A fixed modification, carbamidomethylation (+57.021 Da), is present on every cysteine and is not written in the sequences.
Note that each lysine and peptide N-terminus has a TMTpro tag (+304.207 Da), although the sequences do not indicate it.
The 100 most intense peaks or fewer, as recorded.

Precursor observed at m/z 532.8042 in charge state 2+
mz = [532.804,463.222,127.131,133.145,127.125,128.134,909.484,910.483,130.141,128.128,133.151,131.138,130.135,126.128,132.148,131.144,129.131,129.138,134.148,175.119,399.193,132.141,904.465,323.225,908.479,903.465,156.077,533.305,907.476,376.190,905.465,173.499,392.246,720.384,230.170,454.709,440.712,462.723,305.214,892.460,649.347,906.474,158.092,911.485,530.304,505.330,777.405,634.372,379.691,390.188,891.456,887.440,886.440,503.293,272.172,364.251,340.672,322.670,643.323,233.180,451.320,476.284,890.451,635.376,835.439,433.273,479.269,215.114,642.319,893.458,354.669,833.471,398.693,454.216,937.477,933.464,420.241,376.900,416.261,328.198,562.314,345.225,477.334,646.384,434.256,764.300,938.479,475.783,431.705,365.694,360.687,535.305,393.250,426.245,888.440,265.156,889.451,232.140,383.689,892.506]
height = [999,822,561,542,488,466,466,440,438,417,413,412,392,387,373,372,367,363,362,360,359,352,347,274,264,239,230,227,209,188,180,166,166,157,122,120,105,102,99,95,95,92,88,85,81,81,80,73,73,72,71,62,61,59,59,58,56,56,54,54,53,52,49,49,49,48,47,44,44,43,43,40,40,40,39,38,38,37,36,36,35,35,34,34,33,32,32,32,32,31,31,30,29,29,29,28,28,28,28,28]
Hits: {"QESALGR": "probable"}
Modified residues: only the fixed ones | Molecular formula: C38[13C]7H78N12[15N]2O15 | Precursor mass error: -0.8 ppm | Explained intensity: 56% | Bond coverage: 6 of 6 | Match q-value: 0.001 | Source protein: A-kinase anchor protein 1, mitochondrial (Akap1, O88884) | Organism: Rattus norvegicus | Precursor neutral mass: 1063.594 Da | Order not fixed by the main ion series: none
Explained peaks: [(532.804, "precursor^2+"), (127.131, "reporter"), (133.145, "reporter"), (127.125, "reporter"), (128.134, "reporter"), (130.141, "reporter"), (128.128, "reporter"), (133.151, "reporter"), (131.138, "reporter"), (130.135, "reporter"), (126.128, "reporter"), (132.148, "reporter"), (131.144, "reporter"), (129.131, "reporter"), (129.138, "reporter"), (134.148, "reporter"), (175.119, "y1"), (132.141, "reporter"), (533.305, "precursor^2+ iso1"), (720.384, "b4"), (305.214, "whole tag"), (649.347, "b3"), (158.092, "y1-NH3"), (503.293, "y5"), (433.273, "b1"), (215.114, "y2-NH3"), (833.471, "b5"), (416.261, "y4"), (328.198, "y3-NH3"), (562.314, "b2"), (345.225, "y3"), (232.140, "y2")]

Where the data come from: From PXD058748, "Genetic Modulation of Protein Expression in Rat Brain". Organism of origin: Rattus norvegicus. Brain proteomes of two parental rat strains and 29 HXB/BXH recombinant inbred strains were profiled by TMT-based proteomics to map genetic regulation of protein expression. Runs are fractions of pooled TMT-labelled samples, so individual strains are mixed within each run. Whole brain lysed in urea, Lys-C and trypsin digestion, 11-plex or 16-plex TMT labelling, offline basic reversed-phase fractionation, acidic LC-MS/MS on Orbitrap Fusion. The sample: material: whole brain. Digested with trypsin. These are HCD spectra acquired on Orbitrap Fusion.